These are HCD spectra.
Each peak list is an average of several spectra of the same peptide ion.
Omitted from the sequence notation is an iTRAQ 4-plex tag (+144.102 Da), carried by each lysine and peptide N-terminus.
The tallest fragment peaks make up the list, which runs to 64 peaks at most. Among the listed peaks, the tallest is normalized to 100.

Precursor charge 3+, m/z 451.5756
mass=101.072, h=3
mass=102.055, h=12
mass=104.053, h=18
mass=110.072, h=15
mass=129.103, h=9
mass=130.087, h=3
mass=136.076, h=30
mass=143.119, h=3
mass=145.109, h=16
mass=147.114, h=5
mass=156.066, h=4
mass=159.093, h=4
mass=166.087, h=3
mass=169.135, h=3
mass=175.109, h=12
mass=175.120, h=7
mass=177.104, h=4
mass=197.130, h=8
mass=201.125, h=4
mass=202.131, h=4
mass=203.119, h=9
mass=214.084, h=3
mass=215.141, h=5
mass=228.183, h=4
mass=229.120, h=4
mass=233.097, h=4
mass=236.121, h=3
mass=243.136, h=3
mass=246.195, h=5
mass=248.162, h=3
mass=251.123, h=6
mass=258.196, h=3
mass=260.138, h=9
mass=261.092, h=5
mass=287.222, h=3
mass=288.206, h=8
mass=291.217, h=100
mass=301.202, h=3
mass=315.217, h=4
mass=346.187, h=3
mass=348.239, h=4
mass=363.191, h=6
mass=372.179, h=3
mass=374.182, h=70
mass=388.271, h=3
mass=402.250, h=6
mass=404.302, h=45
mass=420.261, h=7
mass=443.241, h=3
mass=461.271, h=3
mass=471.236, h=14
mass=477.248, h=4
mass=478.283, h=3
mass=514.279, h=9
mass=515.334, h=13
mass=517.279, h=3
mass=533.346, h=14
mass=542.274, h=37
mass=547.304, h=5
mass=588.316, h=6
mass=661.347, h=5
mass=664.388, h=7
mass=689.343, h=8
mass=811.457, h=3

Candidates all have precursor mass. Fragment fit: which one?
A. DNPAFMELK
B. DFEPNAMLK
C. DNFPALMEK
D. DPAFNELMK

Option A, DNPAFMELK.

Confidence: high
Fragment assignments: imm E 102.06, imm M 104.05, tag ion 145.11, int EL-CO 215.14, int ME-CO 233.10, int EL 243.14, b1 260.14, int ME 261.09, y1 291.22, a2 346.19, b2 374.18, y2 404.30, a3 443.24, b3 471.24, a4 514.28, y3-H2O 515.33, y3 533.35, b4 542.27, y8^2+ 547.30, a5 661.35, y4 664.39, b5 689.34, y5 811.46